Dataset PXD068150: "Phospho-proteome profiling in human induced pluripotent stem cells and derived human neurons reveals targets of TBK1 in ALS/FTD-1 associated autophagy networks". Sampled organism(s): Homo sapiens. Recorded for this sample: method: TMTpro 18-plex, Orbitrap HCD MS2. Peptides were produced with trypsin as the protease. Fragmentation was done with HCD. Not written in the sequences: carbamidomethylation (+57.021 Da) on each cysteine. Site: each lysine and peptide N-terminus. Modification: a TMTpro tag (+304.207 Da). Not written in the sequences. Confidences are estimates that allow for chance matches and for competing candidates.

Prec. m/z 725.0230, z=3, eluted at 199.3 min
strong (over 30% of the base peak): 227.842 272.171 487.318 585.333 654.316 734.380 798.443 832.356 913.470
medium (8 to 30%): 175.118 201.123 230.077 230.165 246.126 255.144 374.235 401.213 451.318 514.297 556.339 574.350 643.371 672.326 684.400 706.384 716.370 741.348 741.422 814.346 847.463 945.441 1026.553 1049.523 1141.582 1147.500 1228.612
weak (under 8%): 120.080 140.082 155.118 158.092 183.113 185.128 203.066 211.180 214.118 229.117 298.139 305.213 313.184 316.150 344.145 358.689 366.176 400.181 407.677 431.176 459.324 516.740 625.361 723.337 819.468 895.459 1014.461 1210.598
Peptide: S[Phospho]LSCLSDLDGGVALEPR
Certainty: very high, 99%
Competing matches: none
Elemental formula: C82[13C]7H151N22[15N]2O34PS
Calculated mass: 2172.0458 Da
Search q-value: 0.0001
Protein match: Protein phosphatase 1 regulatory subunit 3D (PPP1R3D, O95685)
Residues: 23-39
Order not fixed by the main ion series: S1-S3
Ions assigned: 158.09 [y1-NH3]; 175.12 [y1]; 183.11 [int(LS-H2O)]; 185.13 [int(AL)]; 201.12 [int(LS)]; 203.07 [int(SD)]; 214.12 [int(GGV)]; 229.12 [int(DL)]; 230.08 [int(DGG)]; 255.14 [y2-NH3]; 272.17 [y2]; 298.14 [int(LSD-H2O)]; 305.21 [cleaved tag]; 316.15 [int(LSD)]; 344.15 [int(DLD)]; 401.21 [y3]; 431.18 [int(SDLD)]; 487.32 [b2-H3PO4]; 514.30 [y4]; 574.35 [b3-H3PO4]; 585.33 [y5]; 654.32 [b3-H2O]; 672.33 [b3]; 684.40 [y6]; 734.38 [b4-H3PO4]; 741.42 [y7]; 798.44 [y8]; 814.35 [b4-H2O]; 832.36 [b4]; 847.46 [b5-H3PO4]; 895.46 [y9-H2O]; 913.47 [y9]; 945.44 [b5]; 1014.46 [b6-H2O]; 1026.55 [y10]; 1049.52 [b7-H3PO4]; 1141.58 [y11]; 1147.50 [b7]; 1210.60 [y12-H2O]; 1228.61 [y12]